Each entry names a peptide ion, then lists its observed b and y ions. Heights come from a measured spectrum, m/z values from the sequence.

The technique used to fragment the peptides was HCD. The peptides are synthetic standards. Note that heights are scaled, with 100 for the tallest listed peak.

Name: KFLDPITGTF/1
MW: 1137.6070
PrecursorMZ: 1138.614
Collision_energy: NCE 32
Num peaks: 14
267.1339 7 y2
276.1707 4 b2
324.1554 2 y3
389.2547 14 b3
425.2031 18 y4
504.2816 85 b4
538.2871 2 y5
601.3344 7 b5
635.3399 100 y6
714.4185 41 b6
750.3668 6 y7
815.4662 25 b7
872.4876 12 b8
973.5353 16 b9

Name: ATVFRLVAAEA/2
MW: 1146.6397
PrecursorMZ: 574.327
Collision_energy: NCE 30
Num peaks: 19
173.0921 34 b2
219.0975 25 y2
272.1605 3 b3
290.1347 10 y3
344.7107 4 b6²⁺
361.1718 8 y4
394.2449 6 b7²⁺
429.7634 13 b8²⁺
460.2402 3 y5
465.2820 3 b9²⁺
575.3300 12 b5
688.4141 18 b6
729.4254 8 y7
787.4825 61 b7
858.5196 79 b8
876.4938 23 y8
929.5567 100 b9
975.5622 16 y9
1058.5994 17 b10

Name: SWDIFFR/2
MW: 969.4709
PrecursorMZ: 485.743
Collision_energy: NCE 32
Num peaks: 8
175.1190 13 y1
274.1186 23 b2
322.1874 5 y2
389.1456 10 b3
469.2558 20 y3
582.3398 33 y4
697.3668 100 y5
883.4461 2 y6

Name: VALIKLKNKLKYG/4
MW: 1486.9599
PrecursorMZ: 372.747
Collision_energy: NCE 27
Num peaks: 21
171.1128 7 b2
239.1026 10 y2
284.1969 1 b3
294.2041 1 b8³⁺
304.6920 1 y5²⁺
321.8710 1 y8³⁺
361.7134 3 y6²⁺
367.1976 7 y3
402.2640 10 y10³⁺
425.7609 4 y7²⁺
439.9587 37 y11³⁺
463.6378 100 y12³⁺
480.2816 5 y4
482.3029 14 y8²⁺
546.3504 44 y9²⁺
602.8925 61 y10²⁺
608.3766 4 y5
659.4344 8 y11²⁺
722.4196 4 y6
850.5145 3 y7
963.5986 5 y8

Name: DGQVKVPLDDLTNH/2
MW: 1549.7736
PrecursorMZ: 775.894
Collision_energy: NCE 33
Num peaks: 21
156.0768 100 y1
173.0557 6 b2
301.1143 77 b3
371.1674 14 y3
400.1827 33 b4
462.7247 4 y8²⁺
484.2514 9 y4
528.2776 8 b5
576.3064 2 y10²⁺
599.2784 7 y5
627.3461 56 b6
714.3053 6 y6
718.3806 9 y13²⁺
724.3988 2 b7
827.3893 3 y7
924.4421 57 y8
1023.5106 16 y9
1067.5367 5 b10
1151.6055 8 y10
1180.6208 2 b11
1250.6740 2 y11

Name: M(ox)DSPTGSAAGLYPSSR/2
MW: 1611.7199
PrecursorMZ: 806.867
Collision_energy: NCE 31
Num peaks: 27
175.1190 6 y1
262.1510 3 y2
263.0696 74 b2
349.1830 3 y3
350.1017 36 b3
446.2358 92 y4
447.1544 2 b4
548.2021 3 b5
605.2236 2 b6
609.2991 50 y5
632.3200 29 y13²⁺
675.8361 5 y14²⁺
692.2556 3 b7
722.3832 11 y6
763.2927 3 b8
779.4046 54 y7
834.3298 2 b9
850.4418 44 y8
891.3513 1 b10
921.4789 33 y9
1004.4354 2 b11
1008.5109 24 y10
1065.5323 51 y11
1166.5801 24 y12
1263.6328 100 y13
1350.6648 13 y14
1465.6918 3 y15

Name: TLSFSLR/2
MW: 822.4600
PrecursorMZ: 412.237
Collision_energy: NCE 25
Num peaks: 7
175.1190 2 y1
215.1390 18 b2
302.1711 2 b3
375.2350 6 y3
522.3035 10 y4
609.3355 100 y5
722.4196 3 y6

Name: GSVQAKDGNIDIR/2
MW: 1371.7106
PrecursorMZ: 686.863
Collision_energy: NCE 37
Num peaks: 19
145.0608 2 b2
175.1190 17 y1
244.1292 7 b3
288.2030 100 y2
344.1928 1 y6²⁺
372.1878 4 b4
403.2299 3 y3
443.2249 2 b5
465.7538 3 y8²⁺
501.2724 1 y9²⁺
516.3140 1 y4
614.8359 1 y11²⁺
630.3569 1 y5
687.3784 40 y6
802.4053 28 y7
930.5003 21 y8
1001.5374 24 y9
1085.5222 2 b11
1129.5961 7 y10

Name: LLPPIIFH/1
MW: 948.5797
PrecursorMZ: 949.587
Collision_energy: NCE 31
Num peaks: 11
156.0768 12 y1
227.1754 5 b2
303.1452 13 y2
324.2282 3 b3
416.2292 9 y3
421.2809 39 b4
534.3650 6 b5
626.3661 8 y5
647.4490 8 b6
723.4188 100 y6
794.5175 5 b7

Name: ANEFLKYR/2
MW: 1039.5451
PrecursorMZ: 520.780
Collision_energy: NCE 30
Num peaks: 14
175.1190 65 y1
186.0873 68 b2
315.1299 46 b3
338.1823 47 y2
363.7185 24 y5²⁺
428.2398 45 y6²⁺
462.1983 11 b4
466.2773 60 y3
485.2613 72 y7²⁺
575.2824 7 b5
579.3613 86 y4
726.4297 100 y5
855.4723 84 y6
969.5153 8 y7